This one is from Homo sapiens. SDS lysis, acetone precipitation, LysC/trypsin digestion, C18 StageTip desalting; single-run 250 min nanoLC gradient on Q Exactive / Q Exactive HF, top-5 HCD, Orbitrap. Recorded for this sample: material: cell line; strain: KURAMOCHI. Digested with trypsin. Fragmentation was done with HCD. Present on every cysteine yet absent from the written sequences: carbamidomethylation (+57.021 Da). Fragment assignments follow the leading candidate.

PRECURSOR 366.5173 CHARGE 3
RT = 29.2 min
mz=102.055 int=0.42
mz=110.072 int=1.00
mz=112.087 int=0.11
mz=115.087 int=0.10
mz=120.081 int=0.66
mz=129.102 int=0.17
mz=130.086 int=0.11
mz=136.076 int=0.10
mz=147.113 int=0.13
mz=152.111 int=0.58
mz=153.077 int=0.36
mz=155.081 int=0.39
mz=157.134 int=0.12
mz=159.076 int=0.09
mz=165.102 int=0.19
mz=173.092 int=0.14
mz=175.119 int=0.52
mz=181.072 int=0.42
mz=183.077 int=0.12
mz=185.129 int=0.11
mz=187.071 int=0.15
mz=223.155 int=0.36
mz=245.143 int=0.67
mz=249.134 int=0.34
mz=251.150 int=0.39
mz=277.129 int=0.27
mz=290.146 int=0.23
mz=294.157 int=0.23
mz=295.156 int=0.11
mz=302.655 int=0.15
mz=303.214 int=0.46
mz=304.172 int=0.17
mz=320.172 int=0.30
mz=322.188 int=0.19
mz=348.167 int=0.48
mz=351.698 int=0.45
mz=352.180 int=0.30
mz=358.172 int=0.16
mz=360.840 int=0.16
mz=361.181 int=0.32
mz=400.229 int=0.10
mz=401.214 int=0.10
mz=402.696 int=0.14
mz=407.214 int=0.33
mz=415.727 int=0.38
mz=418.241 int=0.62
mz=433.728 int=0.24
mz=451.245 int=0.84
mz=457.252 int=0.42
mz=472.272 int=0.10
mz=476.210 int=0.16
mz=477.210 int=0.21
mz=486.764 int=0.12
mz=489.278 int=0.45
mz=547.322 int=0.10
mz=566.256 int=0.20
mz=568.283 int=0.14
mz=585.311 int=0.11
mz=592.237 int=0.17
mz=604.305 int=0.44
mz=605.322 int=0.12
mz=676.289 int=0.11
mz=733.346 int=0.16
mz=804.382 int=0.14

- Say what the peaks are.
  147.11 -> y1, 303.21 -> y2, 152.11 -> y2(2+), 418.24 -> y3, 489.28 -> y4, 245.14 -> y4(2+), 604.31 -> y5, 302.66 -> y5(2+), 733.35 -> y6, 804.38 -> y7, 402.70 -> y7(2+), 181.07 -> b1, 294.16 -> b2, 129.10 -> y1-18, 130.09 -> y1-17, 400.23 -> y3-18, 401.21 -> y3-17, 358.17 -> y6-18(2+), 153.08 -> a1, 360.84 -> p-17(3+), 102.06 -> immonium E, 110.07 -> immonium H, 112.09 -> immonium R-17

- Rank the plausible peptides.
  [Carbamyl]-HIAEDADRK
Confidence: 0.99
Next best: none